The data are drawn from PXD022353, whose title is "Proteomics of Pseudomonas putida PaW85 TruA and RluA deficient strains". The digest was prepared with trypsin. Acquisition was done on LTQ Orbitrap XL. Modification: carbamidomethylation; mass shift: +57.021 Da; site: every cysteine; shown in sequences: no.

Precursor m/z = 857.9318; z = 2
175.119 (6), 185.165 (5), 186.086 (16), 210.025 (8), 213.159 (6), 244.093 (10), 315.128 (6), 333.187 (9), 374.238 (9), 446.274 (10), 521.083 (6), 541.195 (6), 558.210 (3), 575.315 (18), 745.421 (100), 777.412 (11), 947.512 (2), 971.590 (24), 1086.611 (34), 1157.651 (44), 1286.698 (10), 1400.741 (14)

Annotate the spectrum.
{"y1": 175.119, "b2": 186.086, "int(NE)": 244.093, "b3": 315.128, "y3": 333.187, "y4": 446.274, "b5-NH3": 541.195, "b5": 558.210, "y5": 575.315, "y7": 745.421, "y9": 971.590, "y10": 1086.611, "y11": 1157.651, "y12": 1286.698, "y13": 1400.741}

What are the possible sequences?
ANENEADLIGLELSAR - firm

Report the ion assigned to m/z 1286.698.
Ion y12 is the peak at m/z 1286.698: the last 12 residues (EADLIGLELSAR), charge 1+.

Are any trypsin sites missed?
No, none.